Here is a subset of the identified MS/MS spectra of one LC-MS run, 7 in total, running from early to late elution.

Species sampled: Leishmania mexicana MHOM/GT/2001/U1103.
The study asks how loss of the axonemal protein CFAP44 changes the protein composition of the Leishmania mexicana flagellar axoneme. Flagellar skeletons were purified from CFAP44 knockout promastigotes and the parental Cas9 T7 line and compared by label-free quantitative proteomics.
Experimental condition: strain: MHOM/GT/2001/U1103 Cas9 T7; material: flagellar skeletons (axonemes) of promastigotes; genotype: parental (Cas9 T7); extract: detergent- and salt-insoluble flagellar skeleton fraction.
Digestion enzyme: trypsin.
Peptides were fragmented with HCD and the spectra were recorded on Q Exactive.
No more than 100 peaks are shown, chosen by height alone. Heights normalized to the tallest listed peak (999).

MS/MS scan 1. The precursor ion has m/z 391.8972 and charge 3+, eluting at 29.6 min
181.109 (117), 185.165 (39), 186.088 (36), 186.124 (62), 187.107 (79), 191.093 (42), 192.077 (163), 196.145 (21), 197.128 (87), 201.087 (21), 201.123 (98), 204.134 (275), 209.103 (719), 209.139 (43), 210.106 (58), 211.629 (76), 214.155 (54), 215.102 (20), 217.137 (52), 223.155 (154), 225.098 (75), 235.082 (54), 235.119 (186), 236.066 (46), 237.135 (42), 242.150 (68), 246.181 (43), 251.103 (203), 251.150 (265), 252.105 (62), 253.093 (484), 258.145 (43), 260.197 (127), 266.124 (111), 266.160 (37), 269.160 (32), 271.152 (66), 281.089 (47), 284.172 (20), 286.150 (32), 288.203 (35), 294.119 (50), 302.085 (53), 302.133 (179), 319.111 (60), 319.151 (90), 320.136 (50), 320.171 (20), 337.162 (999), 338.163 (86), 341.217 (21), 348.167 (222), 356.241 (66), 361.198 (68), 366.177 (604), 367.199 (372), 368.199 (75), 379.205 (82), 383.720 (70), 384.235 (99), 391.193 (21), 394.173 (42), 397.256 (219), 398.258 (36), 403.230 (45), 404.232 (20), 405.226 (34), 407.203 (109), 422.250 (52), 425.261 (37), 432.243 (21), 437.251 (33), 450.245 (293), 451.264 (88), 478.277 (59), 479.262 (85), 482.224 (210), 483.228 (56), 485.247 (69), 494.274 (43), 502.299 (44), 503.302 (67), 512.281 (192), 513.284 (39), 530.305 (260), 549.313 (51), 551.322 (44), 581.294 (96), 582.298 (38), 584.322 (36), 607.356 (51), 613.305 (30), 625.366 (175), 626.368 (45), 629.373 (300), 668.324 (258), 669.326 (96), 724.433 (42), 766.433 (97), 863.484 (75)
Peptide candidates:
* AHQLVLDHLK (99%)
PTMs: none
Protein match: Mevalonate kinase (LMXM_30_0560, E9B1K6)
Observed mass: 1172.670 Da
Ion assignments:
337.162	b3
209.103	b2
366.177	internal LDH
450.245	b4
397.256	y3
512.281	y4
625.366	y5
260.197	y2
181.109	a2
319.151	b3-H2O
338.163	b3 iso1
479.262	internal LDHL
379.205	internal HQL
478.277	internal HQLV
210.106	b2 iso1
422.250	a4
607.356	y5-H2O
549.313	b5
320.136	b3-NH3
626.368	y5 iso1
494.274	y4-H2O
191.093	b2-H2O
724.433	y6
513.284	y4 iso1
398.258	y3 iso1
341.217	internal QLV
Likely co-fragmented peptide: GAALPHVGAVQR (3+, m/z 392.56): y5 530.305, y6 629.373, y7 766.433, y8 863.484

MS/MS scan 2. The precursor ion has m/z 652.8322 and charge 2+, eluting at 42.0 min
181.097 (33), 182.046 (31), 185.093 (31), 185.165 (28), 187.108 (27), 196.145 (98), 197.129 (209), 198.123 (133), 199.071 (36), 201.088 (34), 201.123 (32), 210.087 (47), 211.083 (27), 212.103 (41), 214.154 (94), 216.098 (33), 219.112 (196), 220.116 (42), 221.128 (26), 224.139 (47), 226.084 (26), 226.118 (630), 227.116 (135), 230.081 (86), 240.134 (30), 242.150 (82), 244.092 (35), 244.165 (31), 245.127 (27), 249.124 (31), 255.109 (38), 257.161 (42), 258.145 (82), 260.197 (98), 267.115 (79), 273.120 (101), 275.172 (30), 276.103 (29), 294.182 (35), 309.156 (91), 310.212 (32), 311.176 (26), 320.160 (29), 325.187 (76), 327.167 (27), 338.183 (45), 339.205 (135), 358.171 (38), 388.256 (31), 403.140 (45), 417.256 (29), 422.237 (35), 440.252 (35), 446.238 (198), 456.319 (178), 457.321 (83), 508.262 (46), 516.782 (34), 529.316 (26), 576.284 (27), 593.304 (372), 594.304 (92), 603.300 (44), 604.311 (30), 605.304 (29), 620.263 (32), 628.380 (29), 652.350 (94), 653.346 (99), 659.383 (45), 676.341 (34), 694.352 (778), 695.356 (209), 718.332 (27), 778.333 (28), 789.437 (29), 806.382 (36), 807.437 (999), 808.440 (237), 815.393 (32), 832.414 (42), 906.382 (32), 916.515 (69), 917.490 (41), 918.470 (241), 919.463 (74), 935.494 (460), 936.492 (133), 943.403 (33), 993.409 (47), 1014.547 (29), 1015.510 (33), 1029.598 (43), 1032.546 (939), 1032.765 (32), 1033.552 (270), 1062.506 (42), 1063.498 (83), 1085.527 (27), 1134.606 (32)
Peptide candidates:
* GNTPQLTFAAER (99%)
PTMs: none
Protein match: Pumilio protein (LMXM_32_1150, E9B3U9)
Observed mass: 1303.650 Da
Ion assignments:
807.437	y7
1032.546	y9
694.352	y6
226.118	internal PQ
935.494	y8
593.304	y5
1033.552	y9 iso1
918.470	y8-NH3
808.440	y7 iso1
695.356	y6 iso1
446.238	y4
219.112	internal FA
339.205	internal PQL
198.123	internal PQ-CO
936.492	y8 iso1
273.120	b3
214.154	internal QL-CO
594.304	y5 iso1
309.156	internal TPQ-H2O
242.150	internal QL
508.262	y9-NH3^2+
220.116	internal FA iso1
917.490	y8-H2O
358.171	y3-NH3
255.109	b3-H2O
440.252	internal TPQL
676.341	y6-H2O
201.088	internal AE
516.782	y9^2+
216.098	internal NT
249.124	internal TF
1014.547	y9-H2O
320.160	internal TFA
576.284	y5-NH3
245.127	a3
327.167	internal TPQ
221.128	internal TF-CO

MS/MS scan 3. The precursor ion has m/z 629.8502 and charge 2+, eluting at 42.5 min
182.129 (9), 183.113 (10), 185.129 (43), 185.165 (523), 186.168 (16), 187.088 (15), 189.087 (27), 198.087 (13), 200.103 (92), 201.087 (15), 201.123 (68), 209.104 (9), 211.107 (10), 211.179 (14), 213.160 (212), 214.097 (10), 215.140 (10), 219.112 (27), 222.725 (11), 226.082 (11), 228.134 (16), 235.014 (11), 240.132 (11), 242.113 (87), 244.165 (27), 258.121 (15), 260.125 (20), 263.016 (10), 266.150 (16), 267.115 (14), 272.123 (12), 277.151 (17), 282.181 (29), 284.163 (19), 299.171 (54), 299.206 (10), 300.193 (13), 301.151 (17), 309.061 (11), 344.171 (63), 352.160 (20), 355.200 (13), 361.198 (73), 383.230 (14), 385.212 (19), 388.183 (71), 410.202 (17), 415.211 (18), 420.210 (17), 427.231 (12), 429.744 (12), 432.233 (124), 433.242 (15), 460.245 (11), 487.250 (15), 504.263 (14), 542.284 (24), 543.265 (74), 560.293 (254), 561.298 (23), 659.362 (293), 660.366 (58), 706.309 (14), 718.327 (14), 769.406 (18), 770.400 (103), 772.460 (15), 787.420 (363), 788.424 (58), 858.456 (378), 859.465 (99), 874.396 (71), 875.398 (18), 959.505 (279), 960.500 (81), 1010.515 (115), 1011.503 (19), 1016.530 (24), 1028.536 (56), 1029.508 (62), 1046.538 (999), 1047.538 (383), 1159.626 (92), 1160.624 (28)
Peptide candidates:
* VLSTAQVQAWR (99%)
PTMs: none
Protein match: Uncharacterized protein (LMXM_32_0140, E9B3J2)
Observed mass: 1257.686 Da
Ion assignments:
1046.538	y9
185.165	a2
1047.538	y9 iso1
858.456	y7
787.420	y6
659.362	y5
959.505	y8
560.293	y4
213.160	b2
432.233	y3
770.400	y6-NH3
859.465	y7 iso1
200.103	internal AQ
1159.626	y10
242.113	internal STA-H2O
960.500	y8 iso1
543.265	y4-NH3
361.198	y2
388.183	internal STAQ
201.123	internal LS
344.171	y2-NH3
1029.508	y9-NH3
788.424	y6 iso1
660.366	y5 iso1
1028.536	y9-H2O
299.171	internal AQV
282.181	b3-H2O
1160.624	y10 iso1
189.087	internal ST
542.284	y4-H2O
561.298	y4 iso1
260.125	internal STA
415.211	y3-NH3
301.151	internal TAQ
186.168	a2 iso1
228.134	internal QV
258.121	internal AW
383.230	b4-H2O
300.193	b3
427.231	internal AQVQ
183.113	internal LS-H2O

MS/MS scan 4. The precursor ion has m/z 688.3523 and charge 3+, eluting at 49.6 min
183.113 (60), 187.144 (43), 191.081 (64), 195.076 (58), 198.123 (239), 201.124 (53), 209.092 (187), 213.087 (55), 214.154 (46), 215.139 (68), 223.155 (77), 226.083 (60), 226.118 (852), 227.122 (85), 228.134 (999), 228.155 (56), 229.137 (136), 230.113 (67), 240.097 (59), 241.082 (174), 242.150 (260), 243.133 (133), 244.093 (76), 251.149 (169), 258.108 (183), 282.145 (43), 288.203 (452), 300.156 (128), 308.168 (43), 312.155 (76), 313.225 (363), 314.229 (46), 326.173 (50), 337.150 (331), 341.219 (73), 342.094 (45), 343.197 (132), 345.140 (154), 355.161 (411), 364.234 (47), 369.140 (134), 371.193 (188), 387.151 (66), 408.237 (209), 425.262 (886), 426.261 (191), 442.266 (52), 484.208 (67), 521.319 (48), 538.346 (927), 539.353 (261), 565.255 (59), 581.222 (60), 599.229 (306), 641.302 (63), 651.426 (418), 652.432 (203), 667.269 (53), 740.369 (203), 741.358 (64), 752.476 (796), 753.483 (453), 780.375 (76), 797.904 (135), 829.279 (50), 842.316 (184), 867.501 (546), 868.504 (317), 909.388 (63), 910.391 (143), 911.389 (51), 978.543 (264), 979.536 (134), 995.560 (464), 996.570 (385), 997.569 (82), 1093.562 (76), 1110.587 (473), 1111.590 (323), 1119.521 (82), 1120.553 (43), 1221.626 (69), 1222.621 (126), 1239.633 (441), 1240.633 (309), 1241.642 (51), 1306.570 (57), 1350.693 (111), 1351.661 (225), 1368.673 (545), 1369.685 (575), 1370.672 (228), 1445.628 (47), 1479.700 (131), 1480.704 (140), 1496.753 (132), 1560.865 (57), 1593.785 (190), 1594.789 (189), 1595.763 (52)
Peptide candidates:
* VAGLEPQEEDQDTILHIR (99%)
PTMs: none
Protein match: Uncharacterized protein (LMXM_31_3010, E9B384)
Observed mass: 2062.035 Da
Ion assignments:
228.134	b3
538.346	y4
425.262	y3
226.118	internal PQ
752.476	y6
1369.685	y11 iso1
867.501	y7
1368.673	y11
1110.587	y9
995.560	y8
753.483	y6 iso1
288.203	y2
1239.633	y10
651.426	y5
355.161	internal EPQ
996.570	y8 iso1
313.225	a4
337.150	internal EPQ-H2O
1111.590	y9 iso1
868.504	y7 iso1
1240.633	y10 iso1
599.229	internal PQEED
978.543	y8-NH3
539.353	y4 iso1
242.150	internal AGL
198.123	internal PQ-CO
1351.661	y11-NH3
408.237	y3-NH3
652.432	y5 iso1
1593.785	y13
1594.789	y13 iso1
371.193	internal AGLE
258.108	internal QE
251.149	internal LH
345.140	internal QDT
1480.704	y12-NH3 iso1
229.137	b3 iso1
369.140	internal QEE-H2O
243.133	internal LE
1479.700	y12-NH3
300.156	internal GLE
227.122	internal PQ iso1
997.569	y8 iso2
223.155	internal LH-CO
244.093	internal DQ
1093.562	y9-NH3
341.219	b4
1221.626	y10-H2O
215.139	internal TI
230.113	internal QE-CO
387.151	internal QEE
240.097	internal QE-H2O
1241.642	y10 iso2
521.319	y4-NH3
364.234	internal ILH
314.229	a4 iso1
187.144	internal TI-CO
282.145	internal GLE-H2O

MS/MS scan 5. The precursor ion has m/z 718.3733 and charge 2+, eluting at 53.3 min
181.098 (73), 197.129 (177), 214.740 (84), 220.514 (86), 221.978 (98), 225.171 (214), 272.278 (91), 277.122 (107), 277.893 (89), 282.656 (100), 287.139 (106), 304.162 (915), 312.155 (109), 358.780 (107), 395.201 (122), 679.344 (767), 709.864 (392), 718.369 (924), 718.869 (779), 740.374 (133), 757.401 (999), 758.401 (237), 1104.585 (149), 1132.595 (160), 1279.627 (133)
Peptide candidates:
* RLMQLDVFEER (90%)
PTMs: none
Protein match: C2 domain-containing protein (LMXM_14_1440, E9APZ2)
Observed mass: 1434.732 Da
Ion assignments:
757.401	b6
718.369	prec^2+
304.162	y2
718.869	prec^2+ iso1
679.344	y5
709.864	prec-NH3^2+
758.401	b6 iso1
1132.595	b9
1104.585	a9
740.374	b6-NH3
1279.627	y10
287.139	y2-NH3

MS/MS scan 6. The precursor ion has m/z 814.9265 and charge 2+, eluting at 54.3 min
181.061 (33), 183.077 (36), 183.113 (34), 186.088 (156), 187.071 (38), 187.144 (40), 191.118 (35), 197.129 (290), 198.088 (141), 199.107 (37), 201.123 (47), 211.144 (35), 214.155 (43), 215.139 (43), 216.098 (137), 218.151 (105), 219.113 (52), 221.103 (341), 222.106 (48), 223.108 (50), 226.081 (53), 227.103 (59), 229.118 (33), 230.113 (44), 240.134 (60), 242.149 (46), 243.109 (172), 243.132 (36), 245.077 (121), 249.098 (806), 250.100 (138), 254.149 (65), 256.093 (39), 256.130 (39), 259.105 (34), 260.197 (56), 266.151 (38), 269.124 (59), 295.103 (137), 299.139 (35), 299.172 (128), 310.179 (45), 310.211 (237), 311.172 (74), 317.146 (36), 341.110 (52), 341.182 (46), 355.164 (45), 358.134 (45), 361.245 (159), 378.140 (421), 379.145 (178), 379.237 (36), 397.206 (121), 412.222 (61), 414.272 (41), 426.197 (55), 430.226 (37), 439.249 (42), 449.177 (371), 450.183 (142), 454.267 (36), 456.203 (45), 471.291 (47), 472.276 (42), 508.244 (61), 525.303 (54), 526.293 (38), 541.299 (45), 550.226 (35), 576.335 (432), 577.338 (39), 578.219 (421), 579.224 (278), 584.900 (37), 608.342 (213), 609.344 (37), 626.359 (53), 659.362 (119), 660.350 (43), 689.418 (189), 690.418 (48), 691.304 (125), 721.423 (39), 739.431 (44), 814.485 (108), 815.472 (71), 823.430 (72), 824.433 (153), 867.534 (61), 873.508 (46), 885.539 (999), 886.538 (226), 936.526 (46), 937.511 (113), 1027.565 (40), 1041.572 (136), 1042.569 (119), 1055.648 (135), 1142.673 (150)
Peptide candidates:
* GNADESGLPVLSQTLK (98%)
PTMs: none
Protein match: Cilia- and flagella-associated protein 206 (LMXM_36_6030, E9AU38)
Observed mass: 1627.838 Da
Ion assignments:
885.539	y8
576.335	y5
310.211	internal LPV
886.538	y8 iso1
689.418	y6
243.109	b3
361.245	y3
1142.673	y11
1055.648	y10
867.534	y8-H2O
260.197	y2
525.303	internal PVLSQ
226.081	b3-NH3
341.110	b4-NH3
690.418	y6 iso1
471.291	y4-H2O
358.134	b4
472.276	y4-NH3
577.338	y5 iso1
317.146	internal SQT

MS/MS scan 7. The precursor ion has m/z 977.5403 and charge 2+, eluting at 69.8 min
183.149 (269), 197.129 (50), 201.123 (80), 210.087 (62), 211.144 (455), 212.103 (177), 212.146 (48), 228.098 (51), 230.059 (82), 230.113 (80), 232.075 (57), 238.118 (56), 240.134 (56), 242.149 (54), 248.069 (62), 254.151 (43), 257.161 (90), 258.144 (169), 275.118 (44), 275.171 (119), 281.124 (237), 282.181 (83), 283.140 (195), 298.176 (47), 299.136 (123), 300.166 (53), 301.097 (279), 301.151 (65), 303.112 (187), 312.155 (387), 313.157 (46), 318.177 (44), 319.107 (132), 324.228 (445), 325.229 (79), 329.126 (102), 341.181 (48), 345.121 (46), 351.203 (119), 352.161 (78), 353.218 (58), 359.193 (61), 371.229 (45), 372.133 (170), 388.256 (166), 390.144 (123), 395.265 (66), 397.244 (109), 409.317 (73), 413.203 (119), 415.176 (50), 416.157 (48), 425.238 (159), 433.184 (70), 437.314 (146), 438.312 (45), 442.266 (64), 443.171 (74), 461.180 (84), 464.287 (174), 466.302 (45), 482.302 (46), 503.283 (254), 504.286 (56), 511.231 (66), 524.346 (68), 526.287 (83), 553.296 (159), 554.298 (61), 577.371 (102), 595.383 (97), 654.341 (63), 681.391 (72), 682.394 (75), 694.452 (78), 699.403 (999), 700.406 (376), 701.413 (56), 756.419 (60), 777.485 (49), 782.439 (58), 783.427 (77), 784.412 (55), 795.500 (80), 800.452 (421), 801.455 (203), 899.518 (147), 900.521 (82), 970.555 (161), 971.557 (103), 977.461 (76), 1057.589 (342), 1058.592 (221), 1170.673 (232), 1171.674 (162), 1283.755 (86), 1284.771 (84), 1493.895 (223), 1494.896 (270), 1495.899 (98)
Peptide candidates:
* AAC(cam)SAPLLLSAVTPVDLQK (99%)
PTMs: carbamidomethylation on C3
Protein match: Cilia- and flagella-associated protein 206 (LMXM_36_6030, E9AU38)
Observed mass: 1953.066 Da
Ion assignments:
699.403	y6
324.228	internal PLL
800.452	y7
312.155	internal PVD
700.406	y6 iso1
1057.589	y10
301.097	internal AC(cam)S-H2O
1494.896	y14 iso1
503.283	y4
1170.673	y11
1493.895	y14
1058.592	y10 iso1
801.455	y7 iso1
303.112	b3
372.133	b4-H2O
258.144	y2-NH3
388.256	y3
1171.674	y11 iso1
970.555	y9
425.238	internal PVDL
553.296	internal PVDLQ
899.518	y8
437.314	internal PLLL
319.107	internal AC(cam)S
390.144	b4
413.203	internal TPVD
275.171	y2
397.244	internal VTPV
971.557	y9 iso1
1495.899	y14 iso2
595.383	internal PLLLSA
257.161	y2-H2O
1283.755	y12
461.180	b5
282.181	internal APL
900.521	y8 iso1
325.229	internal PLL iso1
783.427	y7-NH3
443.171	b5-H2O
681.391	y6-H2O
433.184	a5
524.346	internal PLLLS
395.265	internal APLL
359.193	internal SAVT
554.298	internal PVDLQ iso1
782.439	y7-H2O
504.286	y4 iso1
701.413	y6 iso2
416.157	internal C(cam)SAP
298.176	internal VTP
313.157	internal PVD iso1
371.229	y3-NH3
275.118	a3